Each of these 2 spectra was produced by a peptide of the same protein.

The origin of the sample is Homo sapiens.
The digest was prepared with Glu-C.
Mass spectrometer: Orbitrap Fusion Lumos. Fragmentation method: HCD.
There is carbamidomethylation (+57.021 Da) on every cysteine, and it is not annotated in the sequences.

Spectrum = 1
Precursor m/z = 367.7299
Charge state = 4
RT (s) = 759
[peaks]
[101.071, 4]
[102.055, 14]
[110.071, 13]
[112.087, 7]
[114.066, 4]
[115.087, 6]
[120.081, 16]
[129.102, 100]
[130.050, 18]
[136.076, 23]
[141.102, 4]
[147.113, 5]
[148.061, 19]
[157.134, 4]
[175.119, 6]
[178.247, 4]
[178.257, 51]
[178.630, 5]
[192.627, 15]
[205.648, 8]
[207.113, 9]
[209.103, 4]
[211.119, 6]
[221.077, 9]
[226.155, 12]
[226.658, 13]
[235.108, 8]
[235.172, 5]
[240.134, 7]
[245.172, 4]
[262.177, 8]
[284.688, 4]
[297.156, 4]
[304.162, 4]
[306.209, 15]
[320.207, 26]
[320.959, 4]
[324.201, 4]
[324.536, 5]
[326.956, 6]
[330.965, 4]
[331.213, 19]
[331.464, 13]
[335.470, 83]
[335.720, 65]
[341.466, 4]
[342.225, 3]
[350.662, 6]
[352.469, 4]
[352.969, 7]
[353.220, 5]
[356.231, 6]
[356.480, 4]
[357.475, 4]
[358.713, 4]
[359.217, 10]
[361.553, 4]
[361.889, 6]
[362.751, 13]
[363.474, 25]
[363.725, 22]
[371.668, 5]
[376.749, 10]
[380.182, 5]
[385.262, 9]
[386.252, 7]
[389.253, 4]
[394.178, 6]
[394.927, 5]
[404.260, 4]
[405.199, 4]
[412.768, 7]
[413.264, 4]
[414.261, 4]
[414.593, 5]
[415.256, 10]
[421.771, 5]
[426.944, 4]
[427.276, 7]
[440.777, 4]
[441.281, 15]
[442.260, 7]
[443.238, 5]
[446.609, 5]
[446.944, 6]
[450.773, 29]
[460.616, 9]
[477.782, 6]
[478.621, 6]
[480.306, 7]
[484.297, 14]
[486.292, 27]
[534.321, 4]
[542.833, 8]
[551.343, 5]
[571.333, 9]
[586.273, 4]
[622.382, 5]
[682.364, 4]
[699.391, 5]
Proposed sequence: ARRLAALQKRRE - secure, 99%
Assignments:
* 148.061 = y1
* 304.162 = y2
* 358.713 = y5 2+
* 415.256 = y6 2+
* 450.773 = y7 2+
* 486.292 = y8 2+
* 542.833 = y9 2+
* 414.261 = y10 3+
* 192.627 = b3 2+
* 284.688 = b5 2+
* 320.207 = b6 2+
* 376.749 = b7 2+
* 440.777 = b8 2+
* 130.050 = y1-H2O
* 443.238 = y3-NH3
* 571.333 = y4-NH3
* 699.391 = y5-NH3
* 477.782 = y8-NH3 2+
* 534.321 = y9-NH3 2+
* 211.119 = b2-NH3
* 480.306 = b4-NH3
* 551.343 = b5-NH3
* 622.382 = b6-NH3
* 363.474 = precursor-NH3 4+
* 413.264 = internal-QKR
* 441.281 = internal-ALQK
* 101.071 = imm Q
* 102.055 = imm E
* 112.087 = imm R-NH3
* 363.725 = precursor-NH3 4+ isotope
* 414.593 = y10 3+ isotope

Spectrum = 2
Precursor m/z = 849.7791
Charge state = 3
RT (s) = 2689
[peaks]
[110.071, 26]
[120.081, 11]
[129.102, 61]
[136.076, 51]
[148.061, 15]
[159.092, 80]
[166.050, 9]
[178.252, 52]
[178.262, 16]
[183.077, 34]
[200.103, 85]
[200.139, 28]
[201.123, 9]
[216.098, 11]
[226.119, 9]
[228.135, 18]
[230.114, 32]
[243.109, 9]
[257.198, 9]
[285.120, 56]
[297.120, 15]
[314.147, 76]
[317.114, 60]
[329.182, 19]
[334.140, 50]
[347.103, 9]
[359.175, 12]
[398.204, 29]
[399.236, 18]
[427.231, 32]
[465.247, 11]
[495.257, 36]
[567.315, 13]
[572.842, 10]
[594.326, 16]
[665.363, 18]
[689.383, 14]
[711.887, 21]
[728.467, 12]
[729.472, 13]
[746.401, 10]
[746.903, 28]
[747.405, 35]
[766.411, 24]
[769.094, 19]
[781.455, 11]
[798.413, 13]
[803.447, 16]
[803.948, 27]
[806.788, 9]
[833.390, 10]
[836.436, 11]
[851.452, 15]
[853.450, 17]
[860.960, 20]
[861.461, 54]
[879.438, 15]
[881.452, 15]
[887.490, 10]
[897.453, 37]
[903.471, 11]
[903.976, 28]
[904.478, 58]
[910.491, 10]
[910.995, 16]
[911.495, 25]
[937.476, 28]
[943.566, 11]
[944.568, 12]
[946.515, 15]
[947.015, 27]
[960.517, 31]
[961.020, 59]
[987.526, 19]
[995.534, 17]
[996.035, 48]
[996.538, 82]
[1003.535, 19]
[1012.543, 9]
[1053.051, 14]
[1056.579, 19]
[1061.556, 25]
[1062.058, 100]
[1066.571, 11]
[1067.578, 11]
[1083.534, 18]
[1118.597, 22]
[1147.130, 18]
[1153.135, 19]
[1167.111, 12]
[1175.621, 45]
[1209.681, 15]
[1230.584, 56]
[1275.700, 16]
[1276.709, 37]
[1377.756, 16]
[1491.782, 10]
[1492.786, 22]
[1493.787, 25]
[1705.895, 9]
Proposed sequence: AQNLMALTNVDTPLKGGLNTPLHE - secure, 99%
Assignments:
* 148.061 = y1
* 285.120 = y2
* 398.204 = y3
* 495.257 = y4
* 937.476 = y9
* 1275.700 = y12
* 1491.782 = y14
* 746.401 = y14 2+
* 903.471 = y17 2+
* 995.534 = y19 2+
* 200.103 = b2
* 314.147 = b3
* 427.231 = b4
* 183.077 = b2-NH3
* 297.120 = b3-NH3
* 910.491 = b18-H2O 2+
* 1066.571 = b21-H2O 2+
* 399.236 = a4
* 228.135 = internal-GGL
* 329.182 = internal-LTN
* 359.175 = internal-NLM
* 110.071 = imm H
* 910.995 = b18-H2O 2+ isotope
* 911.495 = b18-H2O 2+ 2nd isotope

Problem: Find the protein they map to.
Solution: Cell division cycle 5-like protein (CDC5L, Q99459).

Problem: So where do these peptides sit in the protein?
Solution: ARRLAALQKRRE (179-190), AQNLMALTNVDTPLKGGLNTPLHE (366-389).

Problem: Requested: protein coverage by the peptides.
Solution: The covered part amounts to 36 of 802 residues (4%).